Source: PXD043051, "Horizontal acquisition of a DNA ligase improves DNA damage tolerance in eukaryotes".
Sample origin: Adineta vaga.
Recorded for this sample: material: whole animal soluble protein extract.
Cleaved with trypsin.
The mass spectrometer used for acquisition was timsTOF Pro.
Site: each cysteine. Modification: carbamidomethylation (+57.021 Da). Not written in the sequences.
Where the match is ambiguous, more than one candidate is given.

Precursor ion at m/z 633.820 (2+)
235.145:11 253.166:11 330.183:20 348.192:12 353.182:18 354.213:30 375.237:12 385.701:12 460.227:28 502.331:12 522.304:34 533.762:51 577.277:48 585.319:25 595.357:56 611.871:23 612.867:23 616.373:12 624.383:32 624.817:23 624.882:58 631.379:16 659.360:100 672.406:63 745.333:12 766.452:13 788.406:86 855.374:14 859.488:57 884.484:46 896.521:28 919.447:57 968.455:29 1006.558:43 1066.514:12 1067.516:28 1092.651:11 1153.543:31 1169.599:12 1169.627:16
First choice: ISFMEHFVSR[Methyl] [high, 85%] or something unlisted [very low, 15%]
Modifications: methylation on R10; Bonds covered: 7 of 9; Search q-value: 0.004; Measured neutral mass: 1265.625 Da; Residues whose order the peaks leave open: V8-R10
Peak identities: y5++ = 330.183, b3 = 348.192, y3 = 375.237, y6-H2O++ = 385.701, y7++ = 460.227, y4 = 522.304, y8++ = 533.762, y9++ = 577.277, precursor-H2O++ = 624.817, y5 = 659.360, b6 = 745.333, y6 = 788.406, y7 = 919.447, y8 = 1066.514, y9 = 1153.543